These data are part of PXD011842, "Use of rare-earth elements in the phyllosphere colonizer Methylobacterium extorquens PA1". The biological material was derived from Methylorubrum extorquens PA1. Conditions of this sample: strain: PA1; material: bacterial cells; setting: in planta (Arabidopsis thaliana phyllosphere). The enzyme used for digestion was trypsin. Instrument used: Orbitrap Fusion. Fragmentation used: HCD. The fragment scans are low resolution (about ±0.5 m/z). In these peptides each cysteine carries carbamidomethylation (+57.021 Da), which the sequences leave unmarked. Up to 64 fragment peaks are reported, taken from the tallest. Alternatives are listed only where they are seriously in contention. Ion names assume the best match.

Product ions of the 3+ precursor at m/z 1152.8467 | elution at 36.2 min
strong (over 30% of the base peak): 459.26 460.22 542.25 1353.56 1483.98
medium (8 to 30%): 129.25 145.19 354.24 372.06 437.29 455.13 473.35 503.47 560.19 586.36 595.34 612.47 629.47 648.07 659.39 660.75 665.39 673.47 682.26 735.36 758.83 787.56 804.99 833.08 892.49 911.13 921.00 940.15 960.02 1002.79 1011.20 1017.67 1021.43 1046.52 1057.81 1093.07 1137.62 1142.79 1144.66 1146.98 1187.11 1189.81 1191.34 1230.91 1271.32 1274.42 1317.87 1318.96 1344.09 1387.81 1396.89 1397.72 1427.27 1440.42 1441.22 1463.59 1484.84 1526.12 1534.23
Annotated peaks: y4 at 459.26, y6 at 659.39, y9 at 1017.67, y11 at 1189.81, y11^2+ at 595.34, y16^2+ at 833.08, y20^2+ at 1021.43, y22^2+ at 1093.07, y24^2+ at 1187.11, y25^2+ at 1230.91, y26^2+ at 1274.42, y27^2+ at 1317.87, y28^2+ at 1353.56, y29^2+ at 1396.89, y30^2+ at 1440.42, y31^2+ at 1483.98, y32^2+ at 1534.23, b2 at 145.19, b8 at 665.39, y18-H2O^2+ at 940.15, y29-H2O^2+ at 1387.81, b7-H2O at 560.19, b11-H2O at 892.49, precursor-H2O^3+ at 1146.98, y4 13C at 460.22
Suggested sequence: SGSGTTSSSASSSSTGSGSTMTTTGDGDCVVTVPSKK
Confidence in the match: 0.99
Could also be: none close
Modified residues: only the fixed ones
Monoisotopic mass: 3455.5152 Da
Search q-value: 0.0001
Species: Methylorubrum extorquens
Observed mass: 3455.518 Da
Residues whose order the peaks leave open: S1-G2, S3-T5, S14-T15, G16-S17, G18-M21, T22-D26, G27-D28, C29-V31, T32-V33, P34-K37